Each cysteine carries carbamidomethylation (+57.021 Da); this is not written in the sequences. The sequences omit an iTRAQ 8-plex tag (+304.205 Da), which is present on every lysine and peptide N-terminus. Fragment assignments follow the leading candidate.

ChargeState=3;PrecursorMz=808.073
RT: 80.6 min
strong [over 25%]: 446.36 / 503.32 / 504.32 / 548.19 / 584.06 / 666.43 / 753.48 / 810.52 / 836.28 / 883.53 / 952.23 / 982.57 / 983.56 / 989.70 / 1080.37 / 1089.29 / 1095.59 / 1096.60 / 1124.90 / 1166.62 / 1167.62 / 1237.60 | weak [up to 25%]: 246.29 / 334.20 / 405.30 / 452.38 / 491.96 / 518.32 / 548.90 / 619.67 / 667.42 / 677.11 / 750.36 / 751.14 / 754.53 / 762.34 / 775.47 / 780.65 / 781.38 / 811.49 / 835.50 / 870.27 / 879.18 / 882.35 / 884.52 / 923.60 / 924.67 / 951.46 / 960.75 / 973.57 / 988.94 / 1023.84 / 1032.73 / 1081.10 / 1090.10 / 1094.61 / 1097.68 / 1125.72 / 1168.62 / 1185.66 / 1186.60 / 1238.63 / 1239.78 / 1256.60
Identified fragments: y2 +AR (246.29), y4 +SL (446.36), y5 +G (503.32), y6 +Y (666.43), y7 +S (753.48), y8 +G (810.52), y9 +L (923.60), y11 +DM(+15.99) (1185.66), y12 +A (1256.60), b1 +F (452.38), b5 (883.53), b6 +V (982.57), b7 +I (1095.59), b8 +A (1166.62), b9 +A (1237.60), b10²⁺ +D (677.11), b11²⁺ +M(+15.99) (750.36), b13²⁺ +LG (835.50), b14²⁺ +S (879.18), b15²⁺ +Y (960.75), b16²⁺ +G (988.94), b17²⁺ +S (1032.73), b18²⁺ +L (1089.29), b19²⁺ +A (1124.90), b18-H2O²⁺ (1080.37), y5 isotope (504.32), y6 isotope (667.42), y7 isotope (754.53), y8 isotope (811.49), b5 isotope (884.52), y9 isotope (924.67), b6 isotope (983.56), b7 isotope (1096.60), b8 isotope (1167.62), b9 isotope (1238.63)
Rank 1: FDCGVVIAADM(+15.99)LGSYGSLAR
Assignment confidence: 0.99
Calculated mass: 2421.1975 Da
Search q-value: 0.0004
Observed mass: 2421.197 Da

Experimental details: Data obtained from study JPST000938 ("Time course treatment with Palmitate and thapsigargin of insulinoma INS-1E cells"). The origin of the sample is Rattus rattus. Conditions of this sample: material: INS-1E insulinoma cells; strain: INS-1E. Protease: trypsin. The instrument was LTQ Orbitrap Velos, and the fragmentation method was CID. MS2 resolution: low (0.5 m/z tolerance).